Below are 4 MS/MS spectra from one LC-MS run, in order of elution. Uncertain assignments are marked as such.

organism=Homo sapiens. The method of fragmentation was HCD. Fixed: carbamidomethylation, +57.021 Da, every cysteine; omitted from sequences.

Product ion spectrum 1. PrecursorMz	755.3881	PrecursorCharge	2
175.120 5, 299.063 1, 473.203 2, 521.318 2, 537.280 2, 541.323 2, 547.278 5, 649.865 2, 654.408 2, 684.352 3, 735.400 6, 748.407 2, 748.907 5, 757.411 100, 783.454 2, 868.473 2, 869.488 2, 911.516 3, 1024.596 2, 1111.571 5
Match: (carb)-AQRQDIAFAYQR (probable)
Annotated peaks:
175.120 5 (y1), 299.063 1 (none), 473.203 2 (none), 521.318 2 (none), 537.280 2 (y4), 541.323 2 (none), 547.278 5 (y9-H2O^2), 649.865 2 (none), 654.408 2 (none), 684.352 3 (y5), 735.400 6 (none), 748.407 2 (none), 748.907 5 (none), 757.411 100 (none), 783.454 2 (none), 868.473 2 (y7), 869.488 2 (none), 911.516 3 (none), 1024.596 2 (none), 1111.571 5 (y9)

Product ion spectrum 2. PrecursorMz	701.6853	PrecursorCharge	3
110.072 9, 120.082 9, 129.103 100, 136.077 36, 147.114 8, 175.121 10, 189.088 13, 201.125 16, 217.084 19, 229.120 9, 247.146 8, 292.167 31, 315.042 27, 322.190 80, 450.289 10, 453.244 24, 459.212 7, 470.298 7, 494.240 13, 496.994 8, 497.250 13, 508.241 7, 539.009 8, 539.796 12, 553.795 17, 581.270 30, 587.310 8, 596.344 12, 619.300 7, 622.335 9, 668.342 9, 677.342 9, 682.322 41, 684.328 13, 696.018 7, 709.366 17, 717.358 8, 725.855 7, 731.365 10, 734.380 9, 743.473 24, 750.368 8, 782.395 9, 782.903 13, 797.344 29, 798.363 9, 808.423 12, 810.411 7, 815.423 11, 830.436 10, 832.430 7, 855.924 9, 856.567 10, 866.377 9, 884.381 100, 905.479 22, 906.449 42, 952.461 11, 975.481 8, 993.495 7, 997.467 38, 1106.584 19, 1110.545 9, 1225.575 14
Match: YKTDLEKDIISDTSGDFR (confident)
Annotated peaks:
110.072 9 (none), 120.082 9 (immonium F), 129.103 100 (none), 136.077 36 (immonium Y), 147.114 8 (none), 175.121 10 (y1), 189.088 13 (TS internal), 201.125 16 (IS internal), 217.084 19 (TD internal), 229.120 9 (DL internal), 247.146 8 (none), 292.167 31 (b2), 315.042 27 (none), 322.190 80 (y2), 450.289 10 (none), 453.244 24 (none), 459.212 7 (TDLE internal), 470.298 7 (KDII internal), 494.240 13 (y4), 496.994 8 (none), 497.250 13 (b8^2), 508.241 7 (b4), 539.009 8 (none), 539.796 12 (none), 553.795 17 (b9^2), 581.270 30 (y5), 587.310 8 (none), 596.344 12 (none), 619.300 7 (none), 622.335 9 (none), 668.342 9 (y12-H2O^2), 677.342 9 (y12^2), 682.322 41 (y6), 684.328 13 (none), 696.018 7 (precursor-NH3^3), 709.366 17 (none), 717.358 8 (none), 725.855 7 (none), 731.365 10 (none), 734.380 9 (none), 743.473 24 (none), 750.368 8 (b6), 782.395 9 (none), 782.903 13 (none), 797.344 29 (y7), 798.363 9 (none), 808.423 12 (none), 810.411 7 (none), 815.423 11 (none), 830.436 10 (none), 832.430 7 (none), 855.924 9 (y15^2), 856.567 10 (none), 866.377 9 (y8-H2O), 884.381 100 (y8), 905.479 22 (none), 906.449 42 (y16^2), 952.461 11 (none), 975.481 8 (b8-H2O), 993.495 7 (b8), 997.467 38 (y9), 1106.584 19 (b9), 1110.545 9 (y10), 1225.575 14 (y11)

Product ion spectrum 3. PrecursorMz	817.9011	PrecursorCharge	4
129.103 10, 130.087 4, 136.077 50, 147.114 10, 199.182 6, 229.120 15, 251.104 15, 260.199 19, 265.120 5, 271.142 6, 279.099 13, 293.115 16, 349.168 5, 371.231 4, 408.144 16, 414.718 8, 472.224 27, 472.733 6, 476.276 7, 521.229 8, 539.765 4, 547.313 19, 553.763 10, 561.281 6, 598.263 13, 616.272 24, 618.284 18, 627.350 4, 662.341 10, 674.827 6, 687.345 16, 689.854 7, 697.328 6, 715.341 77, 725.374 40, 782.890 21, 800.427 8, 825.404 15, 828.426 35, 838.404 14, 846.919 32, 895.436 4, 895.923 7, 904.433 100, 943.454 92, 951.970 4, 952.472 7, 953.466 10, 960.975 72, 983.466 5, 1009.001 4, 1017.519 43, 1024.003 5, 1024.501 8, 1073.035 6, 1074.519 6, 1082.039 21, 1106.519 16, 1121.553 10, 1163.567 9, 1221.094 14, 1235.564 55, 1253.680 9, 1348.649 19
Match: RAEDGSVIDYELIDQDARDLYDAGVKRKG isolated at M+1 (possible); alternatively RAEDGSVIDYELIDQ(deam)DARDLYDAGVKRKG (unlikely)
Deamidation and a 13C precursor both add about 1 Da.
Annotated peaks for the leading candidate:
129.103 10 (none), 130.087 4 (none), 136.077 50 (immonium Y), 147.114 10 (none), 199.182 6 (none), 229.120 15 (ID internal), 251.104 15 (DY-CO internal), 260.199 19 (none), 265.120 5 (b5^2), 271.142 6 (none), 279.099 13 (DY internal), 293.115 16 (YE internal), 349.168 5 (b7-H2O^2), 371.231 4 (none), 408.144 16 (DYE internal), 414.718 8 (b8^2), 472.224 27 (none), 472.733 6 (none), 476.276 7 (none), 521.229 8 (IDYE internal), 539.765 4 (none), 547.313 19 (none), 553.763 10 (b10^2), 561.281 6 (none), 598.263 13 (b6-H2O), 616.272 24 (b6), 618.284 18 (b11^2), 627.350 4 (none), 662.341 10 (none), 674.827 6 (b12^2), 687.345 16 (a7), 689.854 7 (none), 697.328 6 (b7-H2O), 715.341 77 (b7), 725.374 40 (none), 782.890 21 (none), 800.427 8 (a8), 825.404 15 (none), 828.426 35 (b8), 838.404 14 (none), 846.919 32 (none), 895.436 4 (none), 895.923 7 (none), 904.433 100 (none), 943.454 92 (b9), 951.970 4 (none), 952.472 7 (none), 953.466 10 (none), 960.975 72 (none), 983.466 5 (none), 1009.001 4 (none), 1017.519 43 (none), 1024.003 5 (b18^2), 1024.501 8 (b18^2+i), 1073.035 6 (none), 1074.519 6 (none), 1082.039 21 (none), 1106.519 16 (b10), 1121.553 10 (none), 1163.567 9 (none), 1221.094 14 (none), 1235.564 55 (b11), 1253.680 9 (none), 1348.649 19 (b12)

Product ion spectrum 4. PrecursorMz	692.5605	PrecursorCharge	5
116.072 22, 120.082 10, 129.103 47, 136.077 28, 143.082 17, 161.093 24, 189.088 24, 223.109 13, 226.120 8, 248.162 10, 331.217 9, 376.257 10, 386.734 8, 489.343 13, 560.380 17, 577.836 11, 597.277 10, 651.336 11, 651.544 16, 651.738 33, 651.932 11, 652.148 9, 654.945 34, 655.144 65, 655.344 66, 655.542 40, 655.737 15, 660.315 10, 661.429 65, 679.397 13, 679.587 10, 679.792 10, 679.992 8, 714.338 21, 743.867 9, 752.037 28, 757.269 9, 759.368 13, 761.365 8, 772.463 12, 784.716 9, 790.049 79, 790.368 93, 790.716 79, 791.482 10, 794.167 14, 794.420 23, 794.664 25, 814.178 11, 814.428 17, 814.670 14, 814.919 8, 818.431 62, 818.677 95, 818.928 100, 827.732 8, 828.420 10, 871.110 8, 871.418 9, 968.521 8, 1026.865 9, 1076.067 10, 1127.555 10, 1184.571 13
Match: STPPSAYGSVKAYTNFDAERDALNIETAIKTK (possible)
Annotated peaks:
116.072 22 (y2-NH3^2), 120.082 10 (immonium F), 129.103 47 (y1-H2O), 136.077 28 (immonium Y), 143.082 17 (none), 161.093 24 (a2), 189.088 24 (b2), 223.109 13 (none), 226.120 8 (none), 248.162 10 (y2), 331.217 9 (y6^2), 376.257 10 (y3), 386.734 8 (y7-H2O^2), 489.343 13 (y4), 560.380 17 (y5), 577.836 11 (none), 597.277 10 (none), 651.336 11 (none), 651.544 16 (none), 651.738 33 (none), 651.932 11 (none), 652.148 9 (none), 654.945 34 (y30^5), 655.144 65 (y30^5+i), 655.344 66 (y30^5+2i), 655.542 40 (y30^5+3i), 655.737 15 (none), 660.315 10 (none), 661.429 65 (y6), 679.397 13 (none), 679.587 10 (none), 679.792 10 (none), 679.992 8 (none), 714.338 21 (none), 743.867 9 (none), 752.037 28 (none), 757.269 9 (none), 759.368 13 (none), 761.365 8 (none), 772.463 12 (y7-H2O), 784.716 9 (none), 790.049 79 (none), 790.368 93 (none), 790.716 79 (none), 791.482 10 (none), 794.167 14 (none), 794.420 23 (none), 794.664 25 (none), 814.178 11 (none), 814.428 17 (none), 814.670 14 (none), 814.919 8 (none), 818.431 62 (none), 818.677 95 (none), 818.928 100 (none), 827.732 8 (none), 828.420 10 (none), 871.110 8 (none), 871.418 9 (none), 968.521 8 (none), 1026.865 9 (none), 1076.067 10 (none), 1127.555 10 (none), 1184.571 13 (none)